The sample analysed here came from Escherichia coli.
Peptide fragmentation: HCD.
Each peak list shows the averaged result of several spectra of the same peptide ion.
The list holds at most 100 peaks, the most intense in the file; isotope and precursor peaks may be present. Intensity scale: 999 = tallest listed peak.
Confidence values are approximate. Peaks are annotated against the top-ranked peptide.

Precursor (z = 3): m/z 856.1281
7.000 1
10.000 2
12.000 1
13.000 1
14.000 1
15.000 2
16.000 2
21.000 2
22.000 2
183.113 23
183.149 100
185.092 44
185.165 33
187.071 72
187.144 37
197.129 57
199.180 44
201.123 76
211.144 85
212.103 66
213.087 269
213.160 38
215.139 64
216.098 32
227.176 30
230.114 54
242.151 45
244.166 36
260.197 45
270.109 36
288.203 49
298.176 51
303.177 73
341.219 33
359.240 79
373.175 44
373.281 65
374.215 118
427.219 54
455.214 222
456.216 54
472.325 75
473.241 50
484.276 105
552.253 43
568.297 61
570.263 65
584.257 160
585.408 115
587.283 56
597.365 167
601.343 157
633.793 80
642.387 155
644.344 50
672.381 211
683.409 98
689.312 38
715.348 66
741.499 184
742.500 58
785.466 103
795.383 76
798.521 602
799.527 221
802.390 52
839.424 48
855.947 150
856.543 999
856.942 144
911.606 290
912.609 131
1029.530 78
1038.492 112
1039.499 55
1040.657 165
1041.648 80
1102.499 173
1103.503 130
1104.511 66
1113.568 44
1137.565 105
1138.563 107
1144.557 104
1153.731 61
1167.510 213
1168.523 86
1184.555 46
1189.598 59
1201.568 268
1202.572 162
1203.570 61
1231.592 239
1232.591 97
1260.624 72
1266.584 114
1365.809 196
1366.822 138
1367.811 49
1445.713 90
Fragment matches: [(288.203, "y2"), (359.240, "y3"), (472.325, "y4"), (585.408, "y5"), (741.499, "y7"), (798.521, "y8"), (911.606, "y9"), (1040.657, "y10"), (1153.731, "y11"), (1365.809, "y13"), (683.409, "y13^2+"), (689.312, "b6"), (802.390, "b7"), (1102.499, "b10"), (1201.568, "b11"), (1038.492, "b10-CH4SO"), (1137.565, "b11-CH4SO"), (455.214, "internal-PDLE"), (568.297, "internal-PDLEL"), (456.216, "internal-PDLE isotope"), (742.500, "y7 isotope"), (799.527, "y8 isotope"), (912.609, "y9 isotope"), (1039.499, "b10-CH4SO isotope"), (1041.648, "y10 isotope"), (1103.503, "b10 isotope"), (1104.511, "b10 2nd isotope"), (1138.563, "b11-CH4SO isotope"), (1202.572, "b11 isotope"), (1203.570, "b11 2nd isotope"), (1366.822, "y13 isotope"), (1367.811, "y13 2nd isotope")]
Suggested sequence: GLYAHM[Oxidation]LNGEVPDLELGGVLIALR
Match confidence: 99%
PTMs: oxidation on M6 | Formula: C115H188N30O34S | Calculated mass: 2565.3625 Da | Matched intensity: 42% | Backbone bonds with an ion: 13 of 23 | Stretches of unproven order: G1-M6, N8-E10, P12-D13, G18-V19, L23-R24